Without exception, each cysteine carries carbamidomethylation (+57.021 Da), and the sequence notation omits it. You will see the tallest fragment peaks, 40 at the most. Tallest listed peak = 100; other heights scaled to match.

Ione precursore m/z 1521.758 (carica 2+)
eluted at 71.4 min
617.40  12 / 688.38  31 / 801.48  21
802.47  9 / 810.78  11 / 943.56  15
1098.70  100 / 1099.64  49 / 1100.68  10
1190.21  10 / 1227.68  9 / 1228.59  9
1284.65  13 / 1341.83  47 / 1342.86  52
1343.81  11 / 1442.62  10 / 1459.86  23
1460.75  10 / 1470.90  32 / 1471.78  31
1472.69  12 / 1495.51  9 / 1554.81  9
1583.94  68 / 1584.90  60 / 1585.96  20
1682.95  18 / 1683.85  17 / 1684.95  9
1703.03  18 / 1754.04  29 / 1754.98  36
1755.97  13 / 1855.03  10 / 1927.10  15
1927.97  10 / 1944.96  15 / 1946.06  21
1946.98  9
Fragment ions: 617.40 (y6) | 688.38 (y7) | 801.48 (y8) | 802.47 (y8 isotope) | 943.56 (b10) | 1098.70 (y11) | 1099.64 (y11 isotope) | 1227.68 (y12) | 1228.59 (y12 isotope) | 1284.65 (y13) | 1341.83 (y14) | 1342.86 (y27-H2O++ or b14-H2O) | 1459.86 (b15) | 1460.75 (b15 isotope) | 1470.90 (y15) | 1471.78 (y15 isotope) | 1554.81 (b16-H2O) | 1583.94 (y16) | 1584.90 (y16 isotope) | 1682.95 (y17) | 1683.85 (y17 isotope) | 1754.04 (y18) | 1754.98 (y18 isotope) | 1927.10 (b20-H2O) | 1944.96 (b20) | 1946.06 (b20 isotope)
Matches:
1. AVGIDLGTTN(deam)SCVAVLEGGEPTVIANAEGAR (0.80)
2. another sequence or form (0.20)

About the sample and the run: The biological source of the sample is Cutibacterium granulosum DSM 20700. Proteins were digested with trypsin. Instrument and fragmentation method: Orbitrap Fusion Lumos, CID. Low-resolution MS/MS; allow 0.5 m/z on fragment masses.